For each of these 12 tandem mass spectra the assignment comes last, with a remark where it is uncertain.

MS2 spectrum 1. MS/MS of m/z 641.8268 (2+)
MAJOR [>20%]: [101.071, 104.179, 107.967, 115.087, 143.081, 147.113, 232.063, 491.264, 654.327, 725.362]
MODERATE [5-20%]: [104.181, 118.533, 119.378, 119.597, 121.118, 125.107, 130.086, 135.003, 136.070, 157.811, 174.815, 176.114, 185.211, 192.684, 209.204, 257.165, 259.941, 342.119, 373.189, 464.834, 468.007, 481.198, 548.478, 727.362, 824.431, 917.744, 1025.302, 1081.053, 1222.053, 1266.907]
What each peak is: 147.113 = y1 +K, 491.264 = y4 +GC(pam)I, 654.327 = y5 +Y, 725.362 = y6 +A, 824.431 = y7 +V, 143.081 = b2 +AA, 130.086 = y1-NH3, 115.087 = a2, 101.071 = Q immonium
Assignment: AAQTSVAYGC(pam)IK (favoured, 70%)
Observed mass: 1281.639 Da

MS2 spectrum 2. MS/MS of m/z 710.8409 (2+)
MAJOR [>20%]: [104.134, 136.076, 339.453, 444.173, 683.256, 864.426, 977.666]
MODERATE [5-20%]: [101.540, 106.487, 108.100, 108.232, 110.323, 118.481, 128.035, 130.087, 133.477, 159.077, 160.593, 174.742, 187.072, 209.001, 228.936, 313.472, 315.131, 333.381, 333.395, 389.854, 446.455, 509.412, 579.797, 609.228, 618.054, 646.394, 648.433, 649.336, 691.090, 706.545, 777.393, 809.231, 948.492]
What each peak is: 649.336 = y5, 777.393 = y6 +Q, 864.426 = y7 +S, 187.072 = b2 +DA, 315.131 = b3 +Q, 444.173 = b4 +E, 130.087 = y1-NH3, 159.077 = a2
Assignment: DAQELSQNTC(pam)IK (favoured, 70%)
Observed mass: 1419.667 Da

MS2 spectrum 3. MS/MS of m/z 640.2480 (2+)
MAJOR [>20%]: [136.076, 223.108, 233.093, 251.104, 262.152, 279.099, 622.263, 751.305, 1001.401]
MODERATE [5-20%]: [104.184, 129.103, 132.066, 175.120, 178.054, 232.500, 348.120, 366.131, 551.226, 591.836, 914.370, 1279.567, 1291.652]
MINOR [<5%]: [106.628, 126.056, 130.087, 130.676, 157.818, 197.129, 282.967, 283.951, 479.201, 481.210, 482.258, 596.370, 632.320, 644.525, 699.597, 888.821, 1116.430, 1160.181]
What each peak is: no assignments
Assignment: unidentified
Observed mass: 1278.481 Da

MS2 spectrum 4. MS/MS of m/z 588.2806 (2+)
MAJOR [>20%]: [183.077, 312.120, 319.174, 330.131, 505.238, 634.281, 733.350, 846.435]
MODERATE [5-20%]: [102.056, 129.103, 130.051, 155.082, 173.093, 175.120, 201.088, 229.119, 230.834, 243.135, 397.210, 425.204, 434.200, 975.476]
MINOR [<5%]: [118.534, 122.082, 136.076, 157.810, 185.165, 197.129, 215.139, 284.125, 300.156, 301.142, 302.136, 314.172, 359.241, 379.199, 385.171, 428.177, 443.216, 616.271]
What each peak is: 175.120 = y1 +R, 319.174 = y3 +SG, 434.200 = y4 +D, 505.238 = y5 +A, 634.281 = y6 +E, 733.350 = y7 +V, 846.435 = y8 +L, 975.476 = y9 +E, 201.088 = b2 +EA, 330.131 = b3 +E, 443.216 = b4 +L, 616.271 = y6-H2O, 183.077 = b2-H2O, 312.120 = b3-H2O, 425.204 = b4-H2O, 102.056 = a1, 173.093 = a2, 302.136 = a3, 215.139 = internal EL-CO, 229.119 = internal VE, 243.135 = internal EL, 300.156 = internal VEA, 314.172 = internal AEL
Assignment: EAELVEADSGR (favoured, 75%)
Observed mass: 1174.547 Da

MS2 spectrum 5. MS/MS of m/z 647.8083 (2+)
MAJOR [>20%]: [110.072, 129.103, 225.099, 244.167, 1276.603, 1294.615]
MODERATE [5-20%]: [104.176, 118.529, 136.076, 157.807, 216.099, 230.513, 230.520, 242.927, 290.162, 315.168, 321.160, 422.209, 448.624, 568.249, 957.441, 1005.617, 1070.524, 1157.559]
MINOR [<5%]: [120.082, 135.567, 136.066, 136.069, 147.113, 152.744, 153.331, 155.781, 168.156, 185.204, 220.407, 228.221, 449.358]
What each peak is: 147.113 = y1 +K, 321.160 = y2 +C(pam), 422.209 = y3 +T, 957.441 = y8, 1070.524 = y9 +L, 1157.559 = y10 +S, 225.099 = b2 +HS, 129.103 = y1-H2O, 1294.615 = precursor, 110.072 = H immonium, 120.082 = F immonium
Assignment: HSLASTEFTC(pam)K (probable, 90%)
Calculated monoisotopic mass: 1293.6023 Da
Protein: Netrin receptor UNC5B (Unc5b, Q8K1S3)
Observed mass: 1293.602 Da

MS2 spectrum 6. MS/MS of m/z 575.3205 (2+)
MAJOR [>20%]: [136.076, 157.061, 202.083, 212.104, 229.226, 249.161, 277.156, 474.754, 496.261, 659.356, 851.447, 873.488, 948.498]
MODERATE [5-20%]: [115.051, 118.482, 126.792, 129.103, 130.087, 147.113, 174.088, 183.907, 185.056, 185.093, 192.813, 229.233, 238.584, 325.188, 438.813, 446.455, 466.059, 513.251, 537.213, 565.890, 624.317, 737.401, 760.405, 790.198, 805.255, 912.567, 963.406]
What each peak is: 147.113 = y1 +K, 659.356 = y5, 760.405 = y6 +T, 873.488 = y7 +L, 277.156 = b2 +YL, 129.103 = y1-H2O, 130.087 = y1-NH3, 249.161 = a2, 513.251 = internal PC(pam)LQ, 136.076 = Y immonium
Assignment: YLLTPC(pam)LQK (favoured, 70%)
Observed mass: 1148.626 Da

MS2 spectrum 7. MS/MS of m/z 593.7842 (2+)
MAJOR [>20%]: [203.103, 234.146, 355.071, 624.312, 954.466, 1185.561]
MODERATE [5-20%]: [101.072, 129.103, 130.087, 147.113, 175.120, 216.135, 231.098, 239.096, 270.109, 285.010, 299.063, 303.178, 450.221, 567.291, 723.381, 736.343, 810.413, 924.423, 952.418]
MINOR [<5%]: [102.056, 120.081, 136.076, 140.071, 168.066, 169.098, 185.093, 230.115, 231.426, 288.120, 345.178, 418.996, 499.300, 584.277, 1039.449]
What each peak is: 175.120 = y1 +R, 567.291 = y5, 624.312 = y6 +G, 723.381 = y7 +V, 810.413 = y8 +S, 954.466 = y10 +GS, 231.098 = b2 +TE, 288.120 = b3 +G, 270.109 = b3-H2O, 203.103 = a2, 102.056 = E immonium, 120.081 = F immonium
Assignment: TEGSSVGGTFSR via the M+2 peak (secure, 99%)
Calculated monoisotopic mass: 1183.5469 Da
Protein: U7 snRNA-associated Sm-like protein LSm11 (Lsm11, Q8BUV6)
Observed mass: 1185.554 Da (M+2 peak)

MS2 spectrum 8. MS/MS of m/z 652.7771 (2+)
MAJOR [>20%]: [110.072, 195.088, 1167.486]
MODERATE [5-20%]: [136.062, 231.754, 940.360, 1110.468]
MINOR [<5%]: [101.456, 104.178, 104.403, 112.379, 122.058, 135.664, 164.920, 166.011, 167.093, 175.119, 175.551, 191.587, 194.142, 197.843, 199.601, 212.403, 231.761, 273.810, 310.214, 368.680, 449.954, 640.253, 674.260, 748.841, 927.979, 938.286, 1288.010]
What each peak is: 175.119 = y1 +R, 940.360 = y7, 1110.468 = y9 +GI, 1167.486 = y10 +G, 195.088 = b2 +HG, 640.253 = b6, 167.093 = a2, 110.072 = H immonium
Assignment: HGGIC(cam)DC(pam)QTSR (favoured, 70%)
Observed mass: 1303.540 Da

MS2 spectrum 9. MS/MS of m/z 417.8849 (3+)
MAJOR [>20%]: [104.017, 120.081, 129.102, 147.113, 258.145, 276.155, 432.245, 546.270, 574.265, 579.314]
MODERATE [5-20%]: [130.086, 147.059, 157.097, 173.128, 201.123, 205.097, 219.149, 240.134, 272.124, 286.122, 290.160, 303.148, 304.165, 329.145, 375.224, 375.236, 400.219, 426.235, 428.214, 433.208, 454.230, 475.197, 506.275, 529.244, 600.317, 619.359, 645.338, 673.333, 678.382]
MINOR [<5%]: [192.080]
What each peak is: 147.113 = y1 +K, 276.155 = y2 +E, 375.224 = y3 +V, 432.245 = y4 +G, 579.314 = y5 +F, 290.160 = y5^2, 678.382 = y6 +V, 303.148 = b2 +C(cam)K(me), 475.197 = b4 +DG, 574.265 = b5 +V, 673.333 = b6 +V, 129.102 = y1-H2O, 130.086 = y1-NH3, 258.145 = y2-H2O, 286.122 = b2-NH3, 546.270 = a5, 645.338 = a6, 157.097 = internal GV, 205.097 = internal FG, 272.124 = internal DGV, 304.165 = internal VFG, 433.208 = internal FGVE, 120.081 = F immonium
Assignment: C(cam)K(me)DGVVFGVEK (favoured, 80%) or C(cam)KD(me)GVVFGVEK (outside chance, 5%)
Protein: Proteasome subunit alpha type-3 (Psma3, O70435)
Observed mass: 1250.633 Da

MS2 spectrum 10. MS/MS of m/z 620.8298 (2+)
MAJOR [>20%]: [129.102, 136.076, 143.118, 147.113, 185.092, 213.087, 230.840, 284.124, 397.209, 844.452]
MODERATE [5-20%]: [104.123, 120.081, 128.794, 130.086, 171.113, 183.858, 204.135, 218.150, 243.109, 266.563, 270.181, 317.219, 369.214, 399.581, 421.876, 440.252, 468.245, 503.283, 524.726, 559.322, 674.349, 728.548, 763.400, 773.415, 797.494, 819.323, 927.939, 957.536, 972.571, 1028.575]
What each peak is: 147.113 = y1 +K, 204.135 = y2 +G, 317.219 = y3 +L, 559.322 = y5 +QN, 674.349 = y6 +D, 773.415 = y7 +V, 844.452 = y8 +A, 957.536 = y9 +L, 1028.575 = y10 +A, 213.087 = b2 +PD, 284.124 = b3 +A, 397.209 = b4 +L, 468.245 = b5 +A, 129.102 = y1-H2O, 130.086 = y1-NH3, 185.092 = a2, 369.214 = a4, 440.252 = a5, 143.118 = internal AV-CO, 171.113 = internal AV, 243.109 = internal QN
Assignment: PDALAVDQNLGK (secure, 99%)
Calculated monoisotopic mass: 1239.6459 Da
Protein: Microtubule-associated protein 1B (Map1b, P14873)
Observed mass: 1239.645 Da

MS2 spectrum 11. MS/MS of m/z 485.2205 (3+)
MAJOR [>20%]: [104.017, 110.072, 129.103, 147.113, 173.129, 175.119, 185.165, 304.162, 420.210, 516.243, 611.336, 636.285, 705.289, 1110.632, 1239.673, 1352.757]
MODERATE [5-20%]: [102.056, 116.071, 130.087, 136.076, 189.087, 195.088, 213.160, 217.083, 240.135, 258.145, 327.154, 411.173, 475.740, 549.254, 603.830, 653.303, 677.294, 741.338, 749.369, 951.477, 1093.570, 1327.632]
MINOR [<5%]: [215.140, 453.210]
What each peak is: 147.113 = y1 +K, 420.210 = y4 +GSE, 549.254 = y5 +E, 636.285 = y6 +S, 749.369 = y7 +L, 705.289 = b6, 453.210 = b8^2 +LS, 129.103 = y1-H2O, 130.087 = y1-NH3, 258.145 = y2-H2O, 677.294 = a6, 102.056 = E immonium
Assignment: C(cam)K(me)ESGELSEGSEK (outside chance, 15%) or C(cam)KE(me)SGELSEGSEK (outside chance, 15%) or C(cam)KESGE(me)LSEGSEK (outside chance, 15%)
Observed mass: 1452.640 Da

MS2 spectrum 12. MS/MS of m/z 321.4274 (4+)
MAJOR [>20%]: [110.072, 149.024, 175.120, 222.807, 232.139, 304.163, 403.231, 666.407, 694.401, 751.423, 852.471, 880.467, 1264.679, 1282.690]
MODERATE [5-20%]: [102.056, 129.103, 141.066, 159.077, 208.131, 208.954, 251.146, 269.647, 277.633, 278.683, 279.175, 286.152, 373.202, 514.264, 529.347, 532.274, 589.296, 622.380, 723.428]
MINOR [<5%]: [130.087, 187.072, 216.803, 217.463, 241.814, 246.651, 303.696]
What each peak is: 175.120 = y1 +R, 304.163 = y2 +E, 403.231 = y3 +V, 532.274 = y4 +E, 589.296 = y5 +G, 286.152 = b2 +RE, 279.175 = b4^2 +K(me3)T, 694.401 = b5 +H, 232.139 = b5^3, 751.423 = b6 +G, 251.146 = b6^3, 880.467 = b7 +E, 514.264 = y4-H2O, 666.407 = a5, 723.428 = a6, 852.471 = a7, 1282.690 = precursor, 159.077 = internal GE-CO, 187.072 = internal GE, 102.056 = E immonium, 110.072 = H immonium
Assignment: REK(me3)THGEVER (probable, 85%)
Calculated monoisotopic mass: 1281.6789 Da
Protein: Transitional endoplasmic reticulum ATPase (Vcp, Q01853)
Observed mass: 1281.680 Da

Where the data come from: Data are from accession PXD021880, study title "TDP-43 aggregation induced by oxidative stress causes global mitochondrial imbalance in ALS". Origin (species): Mus musculus. Protein cleavage by trypsin. The mass spectrometer used for acquisition was Q Exactive HF. Note that fragments of known charge are reported as if singly charged.